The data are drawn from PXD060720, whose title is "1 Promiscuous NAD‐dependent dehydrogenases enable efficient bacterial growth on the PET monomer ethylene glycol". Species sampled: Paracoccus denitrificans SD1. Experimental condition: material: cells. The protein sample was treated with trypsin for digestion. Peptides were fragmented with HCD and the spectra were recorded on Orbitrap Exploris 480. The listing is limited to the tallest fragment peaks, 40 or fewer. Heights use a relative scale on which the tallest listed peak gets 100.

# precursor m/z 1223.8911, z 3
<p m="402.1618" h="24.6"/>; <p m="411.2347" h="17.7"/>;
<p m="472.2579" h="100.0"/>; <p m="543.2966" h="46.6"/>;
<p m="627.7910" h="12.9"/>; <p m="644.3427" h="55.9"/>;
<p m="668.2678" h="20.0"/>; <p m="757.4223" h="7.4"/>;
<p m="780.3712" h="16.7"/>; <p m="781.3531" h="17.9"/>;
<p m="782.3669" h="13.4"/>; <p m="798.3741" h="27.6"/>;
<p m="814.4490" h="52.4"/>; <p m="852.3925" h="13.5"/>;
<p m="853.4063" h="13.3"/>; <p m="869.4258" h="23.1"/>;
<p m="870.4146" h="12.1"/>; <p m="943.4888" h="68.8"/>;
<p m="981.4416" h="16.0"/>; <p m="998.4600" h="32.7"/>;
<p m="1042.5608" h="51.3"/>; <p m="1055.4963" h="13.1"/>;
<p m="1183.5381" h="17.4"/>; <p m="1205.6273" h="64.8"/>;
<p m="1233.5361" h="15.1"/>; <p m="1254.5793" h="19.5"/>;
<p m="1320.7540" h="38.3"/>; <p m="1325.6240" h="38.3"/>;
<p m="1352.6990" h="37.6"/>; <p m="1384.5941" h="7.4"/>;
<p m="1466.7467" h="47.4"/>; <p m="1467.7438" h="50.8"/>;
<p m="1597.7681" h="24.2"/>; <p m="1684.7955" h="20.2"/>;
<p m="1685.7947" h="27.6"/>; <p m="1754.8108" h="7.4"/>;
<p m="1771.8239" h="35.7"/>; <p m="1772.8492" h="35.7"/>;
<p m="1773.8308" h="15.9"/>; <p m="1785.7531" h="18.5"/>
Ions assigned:
ion	m/z
y4	472.2579
y9	943.4888
y11	1205.6273
y6	644.3427
y8	814.4490
y10	1042.5608
y13 isotope	1467.7438
y13	1466.7467
y5	543.2966
b13	1325.6240
y12	1352.6990
y16	1771.8239
b9	998.4600
b7	798.3741
y15 isotope	1685.7947
b4	402.1618
y14	1597.7681
b8	869.4258
y15	1684.7955
b6-NH3	668.2678
b12	1254.5793
b17	1785.7531
b7-NH3	781.3531
b11	1183.5381
b7-H2O	780.3712
b9-NH3	981.4416
b8-NH3	852.3925
b10	1055.4963
y16-NH3	1754.8108
y7	757.4223
Leading candidate: QDGTPWLAEGQAASDEELSSMNFYVEGITAPMPK
Conf.: 0.99
Mods: none
Chemical formula: C160H241N39O56S2
Monoisotopic mass: 3668.6651 Da
Mass error: -3.7 ppm
Matched intensity: 85%
Cleavages seen: 22 of 33
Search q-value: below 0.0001
Observed mass: 3668.651 Da